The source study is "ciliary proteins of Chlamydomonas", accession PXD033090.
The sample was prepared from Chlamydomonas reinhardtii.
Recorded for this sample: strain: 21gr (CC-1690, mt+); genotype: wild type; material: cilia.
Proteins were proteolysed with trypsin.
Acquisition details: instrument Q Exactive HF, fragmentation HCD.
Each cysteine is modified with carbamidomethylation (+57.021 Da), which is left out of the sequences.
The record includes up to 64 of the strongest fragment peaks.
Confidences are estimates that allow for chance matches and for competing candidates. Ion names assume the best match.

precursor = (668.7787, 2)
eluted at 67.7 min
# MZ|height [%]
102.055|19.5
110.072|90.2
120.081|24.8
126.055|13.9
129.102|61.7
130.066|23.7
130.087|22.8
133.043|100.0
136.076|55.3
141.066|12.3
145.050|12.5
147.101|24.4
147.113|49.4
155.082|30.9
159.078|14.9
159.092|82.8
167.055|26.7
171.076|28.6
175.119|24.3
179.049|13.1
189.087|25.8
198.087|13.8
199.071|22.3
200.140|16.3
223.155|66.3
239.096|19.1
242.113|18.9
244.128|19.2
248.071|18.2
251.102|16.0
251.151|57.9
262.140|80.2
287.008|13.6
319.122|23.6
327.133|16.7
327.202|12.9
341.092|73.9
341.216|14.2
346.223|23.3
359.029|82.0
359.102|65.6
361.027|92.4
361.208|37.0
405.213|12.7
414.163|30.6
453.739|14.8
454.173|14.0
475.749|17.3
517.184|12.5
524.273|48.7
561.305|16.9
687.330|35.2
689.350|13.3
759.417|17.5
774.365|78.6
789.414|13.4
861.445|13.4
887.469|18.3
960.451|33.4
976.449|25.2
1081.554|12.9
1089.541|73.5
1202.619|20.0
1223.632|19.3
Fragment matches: 147.113 y1 +K, 262.140 y2 +D, 361.208 y3 +V, 524.273 y4 +Y, 687.330 y5 +Y, 774.365 y6 +S, 960.451 y7 +W, 129.102 y1-H2O, 130.087 y1-NH3, 244.128 y2-H2O, 199.071 b2-H2O, 359.102 b3-H2O, 102.055 a1, 189.087 a2, 414.163 internal SYY, 133.043 imm(C(cam)), 136.076 imm(Y), 159.092 imm(W)
Plausible peptides: {"ESCWSYYVDK": 0.99}
Mods: only the fixed ones
Formula: C60H81N13O20S
Monoisotopic mass: 1335.5442 Da
Mass error: -1.0 ppm
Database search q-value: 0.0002
Observed mass: 1335.543 Da